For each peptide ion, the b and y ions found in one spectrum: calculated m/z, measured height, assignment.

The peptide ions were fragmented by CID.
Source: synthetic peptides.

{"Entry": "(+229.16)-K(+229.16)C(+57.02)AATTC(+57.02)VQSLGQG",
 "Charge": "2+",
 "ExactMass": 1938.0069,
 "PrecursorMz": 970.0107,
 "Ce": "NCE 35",
 "peaks": [[461.235, 2, "y5"], [587.428, 6, "b1"], [589.294, 2, "y6"], [626.333, 18, "b7 2+"], [675.867, 26, "b8 2+"], [739.897, 89, "b9 2+"], [747.459, 2, "b2"], [783.413, 86, "b10 2+"], [818.496, 8, "b3"], [839.955, 30, "b11 2+"], [848.393, 1, "y8"], [868.465, 53, "b12 2+"], [889.533, 12, "b4"], [932.495, 100, "b13 2+"], [949.441, 1, "y9"], [990.581, 9, "b5"], [1091.628, 7, "b6"], [1251.659, 7, "b7"], [1350.727, 19, "b8"], [1352.593, 2, "y13"], [1478.786, 14, "b9"], [1565.818, 3, "b10"], [1735.924, 2, "b12"]]}

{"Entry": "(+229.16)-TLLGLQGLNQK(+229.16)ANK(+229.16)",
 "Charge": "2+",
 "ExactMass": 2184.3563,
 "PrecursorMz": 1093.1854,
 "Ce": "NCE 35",
 "peaks": [[331.218, 9, "b1"], [376.276, 33, "y1"], [444.302, 42, "b2"], [490.319, 27, "y2"], [557.386, 61, "b3"], [561.356, 20, "y3"], [614.407, 73, "b4"], [637.403, 2, "y7 2+"], [727.492, 68, "b5"], [729.943, 26, "y9 2+"], [786.485, 9, "y10 2+"], [813.011, 27, "b11 2+"], [814.996, 32, "y11 2+"], [848.530, 9, "b12 2+"], [855.550, 61, "b6"], [871.538, 39, "y12 2+"], [905.551, 33, "b13 2+"], [912.572, 23, "b7"], [918.614, 32, "y4"], [928.080, 58, "y13 2+"], [1025.656, 41, "b8"], [1046.672, 33, "y5"], [1139.699, 33, "b9"], [1160.715, 58, "y6"], [1267.757, 26, "b10"], [1273.799, 8, "y7"], [1330.821, 100, "y8"], [1458.879, 56, "y9"], [1571.963, 20, "y10"], [1625.015, 30, "b11"], [1628.985, 80, "y11"], [1696.052, 35, "b12"], [1742.069, 30, "y12"], [1810.095, 24, "b13"], [1855.153, 5, "y13"]]}

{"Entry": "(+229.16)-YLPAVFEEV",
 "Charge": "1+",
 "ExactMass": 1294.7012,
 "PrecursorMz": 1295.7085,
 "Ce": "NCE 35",
 "peaks": [[393.234, 18, "b1"], [506.318, 65, "b2"], [523.240, 1, "y4"], [603.370, 5, "b3"], [622.308, 1, "y5"], [674.407, 48, "b4"], [773.476, 86, "b5"], [790.398, 31, "y7"], [903.482, 19, "y8"], [920.544, 50, "b6"], [1049.587, 75, "b7"], [1178.630, 100, "b8"]]}

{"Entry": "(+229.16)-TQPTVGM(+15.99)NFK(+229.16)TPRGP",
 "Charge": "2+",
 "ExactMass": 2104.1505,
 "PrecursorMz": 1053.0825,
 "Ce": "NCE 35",
 "peaks": [[331.218, 10, "b1"], [426.246, 30, "y4"], [459.276, 80, "b2"], [527.294, 30, "y5"], [646.853, 70, "y9 2+"], [657.377, 20, "b4"], [756.445, 40, "b5"], [789.939, 10, "b10 2+"], [813.467, 20, "b6"], [823.948, 80, "y13 2+"], [884.552, 20, "y6"], [887.977, 100, "y14 2+"], [960.502, 20, "b7"], [967.040, 90, "b13 2+"], [995.551, 10, "b14 2+"], [1031.620, 90, "y7"], [1145.663, 30, "y8"], [1221.614, 10, "b9"], [1349.720, 40, "y10"], [1448.788, 20, "y11"], [1646.889, 40, "y13"]]}